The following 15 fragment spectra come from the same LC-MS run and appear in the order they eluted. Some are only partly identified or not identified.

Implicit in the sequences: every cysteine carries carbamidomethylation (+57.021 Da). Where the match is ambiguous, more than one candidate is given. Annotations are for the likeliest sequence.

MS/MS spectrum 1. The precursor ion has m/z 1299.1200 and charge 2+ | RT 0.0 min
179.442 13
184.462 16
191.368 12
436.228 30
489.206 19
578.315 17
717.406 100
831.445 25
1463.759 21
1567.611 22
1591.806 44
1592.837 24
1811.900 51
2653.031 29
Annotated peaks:
436.228,y(3)+ +FNR
717.406,y(6)+ +PAI
831.445,y(7)+ +N
1463.759,y(13)+
1591.806,y(15)+ +GA
1811.900,y(17)+ +GY
489.206,b(5)-H2O+
Candidate peptides:
#1 GSQSFMFGYGAGTDVLFNPAIFNR via the M+1 peak	0.90
Mods: none
Formula: C119H170N30O34S
Calculated monoisotopic mass: 2595.2216 Da
Matched intensity: 68%

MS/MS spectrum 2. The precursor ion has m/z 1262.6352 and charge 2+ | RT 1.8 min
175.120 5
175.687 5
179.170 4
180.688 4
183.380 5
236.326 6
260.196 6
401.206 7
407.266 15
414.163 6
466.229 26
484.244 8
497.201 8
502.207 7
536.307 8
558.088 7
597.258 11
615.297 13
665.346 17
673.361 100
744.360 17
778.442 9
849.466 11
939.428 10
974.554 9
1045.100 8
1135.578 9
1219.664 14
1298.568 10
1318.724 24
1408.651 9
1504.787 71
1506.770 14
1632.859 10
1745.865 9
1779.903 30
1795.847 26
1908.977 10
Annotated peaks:
260.196,y(2)+ +LK
407.266,y(3)+ +F
536.307,y(4)+ +E
665.346,y(5)+ +E
778.442,y(6)+ +I
849.466,y(7)+ +A
1219.664,y(10)+ +QEL
1318.724,y(11)+ +V
1504.787,y(13)+ +GE
1632.859,y(14)+ +Q
1779.903,y(15)+ +F
401.206,b(4)+
744.360,b(7)+ +SQQ
1745.865,b(16)+
Candidate peptides:
#1 AELSSQQFQGEVQELAIEEFLK via the M+1 peak	0.99
Mods: none
Formula: C112H175N27O39
Calculated monoisotopic mass: 2522.2540 Da
Matched intensity: 44%

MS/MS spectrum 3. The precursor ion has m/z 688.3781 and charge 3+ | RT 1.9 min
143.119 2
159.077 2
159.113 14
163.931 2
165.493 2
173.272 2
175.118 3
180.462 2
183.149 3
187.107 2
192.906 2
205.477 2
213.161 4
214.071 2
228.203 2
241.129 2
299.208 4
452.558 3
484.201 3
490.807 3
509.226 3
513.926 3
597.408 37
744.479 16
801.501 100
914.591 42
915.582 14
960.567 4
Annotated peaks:
175.118,y(1)+ +R
597.408,y(5)+
299.208,y(5)++
744.479,y(6)+ +F
801.501,y(7)+ +G
914.591,y(8)+ +I
187.107,b(2)+ +SV
484.201,b(5)-H2O+
159.113,a(2)+
213.161,int. VI
Candidate peptides:
#1 SVDEAYSIANVIGFPIIVR	0.90
Mods: none
Formula: C95H151N23O28
Calculated monoisotopic mass: 2062.1099 Da
Precursor error: +1.2 ppm
Matched intensity: 80%

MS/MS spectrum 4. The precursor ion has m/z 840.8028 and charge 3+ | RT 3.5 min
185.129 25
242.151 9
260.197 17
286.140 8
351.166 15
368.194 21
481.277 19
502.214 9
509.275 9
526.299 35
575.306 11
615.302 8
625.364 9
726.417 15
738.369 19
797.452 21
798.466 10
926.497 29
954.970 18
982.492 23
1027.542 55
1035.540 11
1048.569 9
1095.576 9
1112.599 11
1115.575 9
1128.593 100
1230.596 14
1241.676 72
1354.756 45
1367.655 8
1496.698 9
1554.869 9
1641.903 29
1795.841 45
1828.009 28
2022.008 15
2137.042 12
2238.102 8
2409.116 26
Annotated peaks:
260.197,y(2)+ +IK
526.299,y(4)+ +HE
625.364,y(5)+ +V
726.417,y(6)+ +T
797.452,y(7)+ +A
926.497,y(8)+ +E
1027.542,y(9)+ +T
1128.593,y(10)+ +T
1241.676,y(11)+ +L
1354.756,y(12)+ +L
1554.869,y(14)+ +SL
1641.903,y(15)+ +S
1828.009,y(17)+ +SV
185.129,b(2)+ +IA
509.275,y(4)-NH3+
1035.540,b(11)-H2O+
242.151,int. LQ
Candidate peptides:
#1 IALQN(-nh3)AVSVSSLLLTTEATVHEIK	0.45
#2 IALQ(-nh3)NAVSVSSLLLTTEATVHEIK	0.25
These differ only in where the modification sits.

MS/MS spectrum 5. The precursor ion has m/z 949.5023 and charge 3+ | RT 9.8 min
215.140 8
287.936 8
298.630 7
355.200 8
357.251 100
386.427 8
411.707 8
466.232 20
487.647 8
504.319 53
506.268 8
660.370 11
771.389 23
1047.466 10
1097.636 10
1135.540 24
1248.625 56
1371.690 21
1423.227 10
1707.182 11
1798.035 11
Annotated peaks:
357.251,y(3)+ +PLK
504.319,y(4)+ +F
1371.690,y(11)+
1135.540,b(10)+
1248.625,b(11)+ +I
Candidate peptides:
#1 KTPQEYAM(ox)GLILLDYNQSFLFPLK via the M+1 peak	0.60

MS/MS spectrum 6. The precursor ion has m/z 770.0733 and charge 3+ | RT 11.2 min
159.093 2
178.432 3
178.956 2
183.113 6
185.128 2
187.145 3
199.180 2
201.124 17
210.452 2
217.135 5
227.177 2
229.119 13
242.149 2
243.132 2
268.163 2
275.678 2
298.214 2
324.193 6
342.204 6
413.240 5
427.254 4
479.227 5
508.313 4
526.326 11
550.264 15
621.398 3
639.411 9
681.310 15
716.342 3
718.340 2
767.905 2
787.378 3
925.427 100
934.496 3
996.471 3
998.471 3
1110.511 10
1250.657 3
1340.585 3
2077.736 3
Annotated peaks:
479.227,y(4)+
550.264,y(5)+ +A
229.119,b(2)+ +EV
342.204,b(3)+ +I
526.326,b(5)+ +LA
639.411,b(6)+ +L
324.193,b(3)-H2O+
508.313,b(5)-H2O+
621.398,b(6)-H2O+
201.124,a(2)+
298.214,int. ILA
427.254,int. ALLE
Candidate peptides:
#1 EVILALLEATKNAPFM(ox)ATCAK via the M+1 peak	0.70
#2 EVILALLEATKN(deam)APFM(ox)ATCAK	0.10
#3 EVILALLEATKNAP(ox)FMATCAK via the M+1 peak	0.10

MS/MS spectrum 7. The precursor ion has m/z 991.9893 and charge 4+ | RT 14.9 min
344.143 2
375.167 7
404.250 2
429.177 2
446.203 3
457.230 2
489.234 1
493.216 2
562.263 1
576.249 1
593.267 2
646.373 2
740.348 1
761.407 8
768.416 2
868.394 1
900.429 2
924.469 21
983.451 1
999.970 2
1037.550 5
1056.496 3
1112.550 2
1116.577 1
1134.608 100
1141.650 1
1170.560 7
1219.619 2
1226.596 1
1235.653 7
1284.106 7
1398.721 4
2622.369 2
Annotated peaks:
404.250,y(4)+
646.373,y(6)+ +LE
761.407,y(7)+ +D
924.469,y(8)+ +Y
1037.550,y(9)+ +L
1134.608,y(10)+ +P
1235.653,y(11)+ +T
1398.721,y(12)+ +Y
375.167,b(3)+ +NPY
446.203,b(4)+ +A
593.267,b(5)+ +F
740.348,b(6)+ +F
868.394,b(7)+ +Q
1112.550,b(19)++
1226.596,b(21)++ +DL
1284.106,b(22)++ +D
1116.577,y(10)-H2O+
429.177,b(4)-NH3+
576.249,b(5)-NH3+
344.143,int. DLD
457.230,int. LDLD
489.234,int. PLYD
Candidate peptides:
#1 NPYAFFQN(deam)HTQAHIEPTILDLDYTPLYDLESGIK	0.55
#2 NPYAFFQNHTQ(deam)AHIEPTILDLDYTPLYDLESGIK	0.20
These differ only in where the modification sits.

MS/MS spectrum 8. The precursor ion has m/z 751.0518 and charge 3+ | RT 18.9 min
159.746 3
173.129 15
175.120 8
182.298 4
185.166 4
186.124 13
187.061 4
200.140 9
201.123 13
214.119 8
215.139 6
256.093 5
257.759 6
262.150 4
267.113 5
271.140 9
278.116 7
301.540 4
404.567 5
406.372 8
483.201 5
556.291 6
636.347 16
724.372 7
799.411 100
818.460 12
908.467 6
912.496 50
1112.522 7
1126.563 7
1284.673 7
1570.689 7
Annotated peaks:
175.120,y(1)+ +R
262.150,y(2)+ +S
636.347,y(5)+ +NIF
799.411,y(6)+ +Y
912.496,y(7)+ +L
1284.673,y(11)+
214.119,b(2)+ +NV
271.140,b(3)+ +G
186.124,a(2)+
278.116,int. YN
Candidate peptides:
#1 NVGLYTYGVGTDVLYNIFSR	0.90
Mods: none
Formula: C104H155N25O31
Calculated monoisotopic mass: 2250.1321 Da
Precursor error: +0.7 ppm
Matched intensity: 60%

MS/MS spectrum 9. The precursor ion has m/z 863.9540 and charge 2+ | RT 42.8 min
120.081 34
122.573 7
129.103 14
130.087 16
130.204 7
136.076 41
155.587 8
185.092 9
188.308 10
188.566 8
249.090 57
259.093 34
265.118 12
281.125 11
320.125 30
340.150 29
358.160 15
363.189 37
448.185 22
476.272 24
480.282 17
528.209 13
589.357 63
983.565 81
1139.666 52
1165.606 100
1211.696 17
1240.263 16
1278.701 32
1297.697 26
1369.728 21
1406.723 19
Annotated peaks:
480.282,y(4)+
983.565,y(9)+
1139.666,y(11)+ +GV
1297.697,y(13)+ +SA
259.093,b(2)+ +EE
358.160,b(3)+ +V
129.103,y(1)-H2O+
130.087,y(1)-NH3+
340.150,b(3)-H2O+
120.081,imm F
Candidate peptides:
#1 EEVASAGVFAATIFVSK via the M+1 peak	0.80

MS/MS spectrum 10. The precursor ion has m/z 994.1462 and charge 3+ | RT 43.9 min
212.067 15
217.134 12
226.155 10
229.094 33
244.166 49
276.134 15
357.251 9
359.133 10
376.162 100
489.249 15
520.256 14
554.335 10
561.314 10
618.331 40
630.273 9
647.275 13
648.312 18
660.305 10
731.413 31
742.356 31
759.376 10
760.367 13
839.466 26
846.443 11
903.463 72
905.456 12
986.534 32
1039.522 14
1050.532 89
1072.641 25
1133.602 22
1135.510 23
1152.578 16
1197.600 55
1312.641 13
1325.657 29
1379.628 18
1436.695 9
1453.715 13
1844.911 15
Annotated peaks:
244.166,y(2)+ +PK
357.251,y(3)+ +I
561.314,y(5)+ +GM(ox)
618.331,y(6)+ +G
731.413,y(7)+ +L
846.443,y(8)+ +D
903.463,y(9)+ +G
1050.532,y(10)+ +F
1197.600,y(11)+ +F
1325.657,y(12)+ +Q
1453.715,y(13)+ +Q
1844.911,y(16)+ +PFF
229.094,b(2)+ +NN
376.162,b(3)+ +F
489.249,b(4)+ +I
660.305,b(7)+ +GGG
759.376,b(8)+ +V
1135.510,b(11)+ +FND
1379.628,b(13)+ +PF
226.155,y(2)-H2O+
554.335,y(6)-CH4SO+
839.466,y(9)-CH4SO+
986.534,y(10)-CH4SO+
1133.602,y(11)-CH4SO+
1436.695,y(13)-NH3+
212.067,b(2)-NH3+
359.133,b(3)-NH3+
742.356,b(8)-NH3+
276.134,int. FQ
520.256,int. PFFQ
648.312,int. PFFQQ
Candidate peptides:
#1 NNFIGGGVFNDPFFQQFFGDLGGM(ox)IPK via the M+1 peak	0.99
Mods: oxidation on M24
Formula: C140H195N33O38S
Calculated monoisotopic mass: 2978.4062 Da
Matched intensity: 87%

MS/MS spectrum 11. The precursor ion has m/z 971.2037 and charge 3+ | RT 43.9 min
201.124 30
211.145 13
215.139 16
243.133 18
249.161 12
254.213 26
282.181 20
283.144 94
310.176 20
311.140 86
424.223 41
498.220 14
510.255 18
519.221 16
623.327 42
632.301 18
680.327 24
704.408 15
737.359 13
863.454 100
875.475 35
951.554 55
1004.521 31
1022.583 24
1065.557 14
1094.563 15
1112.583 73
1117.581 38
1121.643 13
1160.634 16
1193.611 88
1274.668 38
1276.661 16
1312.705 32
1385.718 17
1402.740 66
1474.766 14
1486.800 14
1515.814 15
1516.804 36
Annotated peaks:
951.554,y(9)+
1022.583,y(10)+ +A
1121.643,y(11)+ +V
1065.557,b(10)+
1193.611,b(11)+ +Q
1474.766,b(14)+ +PIA
1385.718,b(13)-H2O+
Candidate peptides:
#1 RGQATVFAYAQPIAMLAVAGGIIYLSTK via the M+1 peak	0.60

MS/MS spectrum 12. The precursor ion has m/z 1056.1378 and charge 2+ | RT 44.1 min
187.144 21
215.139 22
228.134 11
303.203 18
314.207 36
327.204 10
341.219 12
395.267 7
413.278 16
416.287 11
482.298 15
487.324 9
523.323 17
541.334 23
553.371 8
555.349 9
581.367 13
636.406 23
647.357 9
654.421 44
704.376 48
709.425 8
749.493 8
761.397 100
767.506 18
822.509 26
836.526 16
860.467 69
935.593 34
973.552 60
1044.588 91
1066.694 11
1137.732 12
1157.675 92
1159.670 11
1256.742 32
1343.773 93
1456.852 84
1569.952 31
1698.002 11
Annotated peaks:
303.203,y(3)+ +GVK
416.287,y(4)+ +L
487.324,y(5)+ +A
647.357,y(6)+ +C
704.376,y(7)+ +G
761.397,y(8)+ +G
860.467,y(9)+ +V
973.552,y(10)+ +I
1044.588,y(11)+ +A
1157.675,y(12)+ +L
1256.742,y(13)+ +V
1343.773,y(14)+ +S
1456.852,y(15)+ +I
1569.952,y(16)+ +I
1698.002,y(17)+ +Q
215.139,b(2)+ +TL
314.207,b(3)+ +V
413.278,b(4)+ +V
541.334,b(5)+ +Q
654.421,b(6)+ +I
767.506,b(7)+ +I
1066.694,b(10)+ +SVL
1137.732,b(11)+ +A
395.267,b(4)-H2O+
523.323,b(5)-H2O+
636.406,b(6)-H2O+
749.493,b(7)-H2O+
836.526,b(8)-H2O+
935.593,b(9)-H2O+
187.144,a(2)+
228.134,int. VQ
327.204,int. VVQ
341.219,int. VQI
Candidate peptides:
#1 TLVVQIISVLAIVGGCALGVK via the M+1 peak	0.99
Mods: only the fixed ones
Formula: C96H172N24O26S
Calculated monoisotopic mass: 2109.2595 Da
Matched intensity: 93%

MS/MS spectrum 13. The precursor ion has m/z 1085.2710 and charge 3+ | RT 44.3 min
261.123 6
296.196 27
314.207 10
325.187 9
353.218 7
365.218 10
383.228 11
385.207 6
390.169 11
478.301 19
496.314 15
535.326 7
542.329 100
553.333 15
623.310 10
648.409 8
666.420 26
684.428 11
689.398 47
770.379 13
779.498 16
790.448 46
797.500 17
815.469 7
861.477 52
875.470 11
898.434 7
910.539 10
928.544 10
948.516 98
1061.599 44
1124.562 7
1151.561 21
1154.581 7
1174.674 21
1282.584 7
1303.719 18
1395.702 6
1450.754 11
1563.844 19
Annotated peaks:
542.329,y(5)+
689.398,y(6)+ +F
790.448,y(7)+ +T
861.477,y(8)+ +A
948.516,y(9)+ +S
1061.599,y(10)+ +L
1174.674,y(11)+ +L
1303.719,y(12)+ +E
1450.754,y(13)+ +M(ox)
1563.844,y(14)+ +I
314.207,b(3)+ +LSI
684.428,b(7)+
797.500,b(8)+ +I
928.544,b(9)+ +M
296.196,b(3)-H2O+
496.314,b(5)-H2O+
666.420,b(7)-H2O+
779.498,b(8)-H2O+
910.539,b(9)-H2O+
261.123,int. PY
325.187,int. PNL
390.169,int. IM(ox)E
Candidate peptides:
#1 LSIISLGIMPYITSSIIM(ox)ELLSATFPNLAK via the M+1 peak	0.90
Mods: oxidation on M18
Formula: C150H250N32O43S2
Calculated monoisotopic mass: 3251.7801 Da
Matched intensity: 78%

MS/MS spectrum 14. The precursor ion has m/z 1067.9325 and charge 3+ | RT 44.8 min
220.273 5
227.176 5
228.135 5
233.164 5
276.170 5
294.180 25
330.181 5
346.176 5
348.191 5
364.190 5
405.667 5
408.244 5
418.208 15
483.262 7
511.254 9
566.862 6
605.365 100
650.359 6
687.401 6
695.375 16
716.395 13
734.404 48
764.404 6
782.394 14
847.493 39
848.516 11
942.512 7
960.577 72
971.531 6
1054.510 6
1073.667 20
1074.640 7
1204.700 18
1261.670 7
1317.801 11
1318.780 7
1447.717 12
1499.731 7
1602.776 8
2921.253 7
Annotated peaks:
294.180,y(2)+ +FK
605.365,y(5)+ +PTL
734.404,y(6)+ +E
847.493,y(7)+ +I
960.577,y(8)+ +L
1073.667,y(9)+ +L
1204.700,y(10)+ +M
1317.801,y(11)+ +L
364.190,b(3)+ +LYS
511.254,b(4)+ +F
695.375,b(6)+ +IA
782.394,b(7)+ +S
276.170,y(2)-H2O+
716.395,y(6)-H2O+
346.176,b(3)-H2O+
764.404,b(7)-H2O+
483.262,a(4)+
227.176,int. LI
330.181,int. SFI-H2O
348.191,int. SFI
Candidate peptides:
#1 LYSFIASPAMGFTLITGILMLLIEPTLFK via the M+1 peak	0.45
#2 LYSFIASPAMGFTIITGILMLLIEPTLFK via the M+1 peak	0.45
The sequence fits with Ile and with Leu.

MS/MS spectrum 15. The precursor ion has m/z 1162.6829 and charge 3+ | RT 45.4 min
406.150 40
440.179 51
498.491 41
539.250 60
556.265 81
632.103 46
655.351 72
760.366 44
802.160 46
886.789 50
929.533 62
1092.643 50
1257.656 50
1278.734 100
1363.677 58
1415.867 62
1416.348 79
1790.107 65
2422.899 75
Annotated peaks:
1092.643,y(10)+
1278.734,y(12)+ +SV
556.265,b(6)+
655.351,b(7)+ +V
440.179,b(5)-NH3+
539.250,b(6)-NH3+
Candidate peptides:
#1 GDGLNVVPFIDIMLVLLAIVLSVSTFIAQGKIK via the M+2 peak	0.60

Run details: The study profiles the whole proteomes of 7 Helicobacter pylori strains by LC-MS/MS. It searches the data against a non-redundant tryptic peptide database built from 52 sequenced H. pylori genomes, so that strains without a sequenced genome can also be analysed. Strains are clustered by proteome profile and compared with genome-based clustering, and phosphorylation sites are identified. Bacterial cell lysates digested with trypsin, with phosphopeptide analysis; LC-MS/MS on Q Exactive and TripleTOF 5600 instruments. Conditions of this sample: organism: Helicobacter pylori. Protein cleavage by trypsin.